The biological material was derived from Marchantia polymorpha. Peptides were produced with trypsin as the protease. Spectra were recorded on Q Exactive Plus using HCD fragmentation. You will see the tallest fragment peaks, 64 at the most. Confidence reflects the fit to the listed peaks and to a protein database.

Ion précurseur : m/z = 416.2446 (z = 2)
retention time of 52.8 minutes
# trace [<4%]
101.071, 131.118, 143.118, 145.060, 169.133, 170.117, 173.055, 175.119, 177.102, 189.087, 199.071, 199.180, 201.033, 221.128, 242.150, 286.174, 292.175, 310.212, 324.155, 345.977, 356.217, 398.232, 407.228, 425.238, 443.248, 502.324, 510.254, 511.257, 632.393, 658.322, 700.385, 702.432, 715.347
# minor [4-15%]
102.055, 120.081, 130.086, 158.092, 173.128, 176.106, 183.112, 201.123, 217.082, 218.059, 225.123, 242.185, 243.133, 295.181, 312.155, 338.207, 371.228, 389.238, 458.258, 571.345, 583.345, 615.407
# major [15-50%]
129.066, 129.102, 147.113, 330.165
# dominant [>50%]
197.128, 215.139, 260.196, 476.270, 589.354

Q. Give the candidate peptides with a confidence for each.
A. EILSELK (highly likely); else ELISELK (less likely)
Leucine and isoleucine cannot be told apart here.

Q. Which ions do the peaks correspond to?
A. y4 = 476.270, y5 = 589.354, a2 = 215.139, y2 = 260.196, y1 = 147.113, y1-H2O = 129.102, internal-LSE = 330.165, y5^2 = 295.181, internal-SE = 217.082, y3-H2O = 371.228, y1-NH3 = 130.086, b2 = 243.133, y3 = 389.238, internal-LSE-H2O = 312.155, b2-H2O = 225.123, internal-LS = 201.123, a1 = 102.055, y5-H2O = 571.345, internal-LS-H2O = 183.112, internal-LS-CO = 173.128, y2-H2O = 242.185, b3-H2O = 338.207, y4-H2O = 458.258, b4 = 443.248, b4-H2O = 425.238, internal-SE-H2O = 199.071, b3 = 356.217, y6 = 702.432, y5-H2O^2 = 286.174, internal-SE-CO = 189.087

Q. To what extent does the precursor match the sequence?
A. The theoretical m/z is 416.2447, which gives an error of -0.3 ppm.